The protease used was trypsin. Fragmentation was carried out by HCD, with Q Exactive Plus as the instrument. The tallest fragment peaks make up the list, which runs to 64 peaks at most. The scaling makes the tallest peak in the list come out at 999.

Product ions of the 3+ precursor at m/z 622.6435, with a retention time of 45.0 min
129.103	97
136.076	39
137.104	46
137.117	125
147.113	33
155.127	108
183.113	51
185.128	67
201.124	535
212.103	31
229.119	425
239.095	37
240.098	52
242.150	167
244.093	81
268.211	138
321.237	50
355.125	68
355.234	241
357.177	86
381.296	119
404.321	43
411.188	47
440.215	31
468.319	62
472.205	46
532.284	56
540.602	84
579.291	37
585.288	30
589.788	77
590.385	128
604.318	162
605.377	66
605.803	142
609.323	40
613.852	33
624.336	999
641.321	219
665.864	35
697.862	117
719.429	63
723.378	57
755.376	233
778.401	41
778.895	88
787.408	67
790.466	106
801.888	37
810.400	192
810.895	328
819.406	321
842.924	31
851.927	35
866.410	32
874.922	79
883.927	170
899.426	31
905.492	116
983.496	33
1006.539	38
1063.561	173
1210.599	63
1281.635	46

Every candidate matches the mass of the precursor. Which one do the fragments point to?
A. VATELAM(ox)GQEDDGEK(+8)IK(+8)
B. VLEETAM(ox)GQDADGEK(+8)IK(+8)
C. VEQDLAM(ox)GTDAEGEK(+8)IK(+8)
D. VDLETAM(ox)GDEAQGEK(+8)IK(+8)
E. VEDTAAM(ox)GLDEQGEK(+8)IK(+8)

Pick C, VEQDLAM(ox)GTDAEGEK(+8)IK(+8). b and y ions matched to peaks: 5 for A, 5 for B, 22 for C, 5 for D and 7 for E.

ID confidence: secure, 99%
Assignments:
y1 155.127
y2 268.211
y3 404.321
y5 590.385
y6 719.429
y7 790.466
y8 905.492
y9 1006.539
y10 1063.561
y10(2+) 532.284
y11 1210.599
y11(2+) 605.803
y12 1281.635
y12(2+) 641.321
y13(2+) 697.862
y14(2+) 755.376
y15(2+) 819.406
y16(2+) 883.927
b2 229.119
b3 357.177
b4 472.205
b5 585.288
y1-H2O 137.117
y12-CH4SO(2+) 609.323
y13-CH4SO(2+) 665.864
y14-CH4SO(2+) 723.378
y15-CH4SO(2+) 787.408
y15-H2O(2+) 810.400
y15-NH3(2+) 810.895
y16-CH4SO(2+) 851.927
y16-H2O(2+) 874.922
a2 201.124
internal-LA 185.128
internal-QD 244.093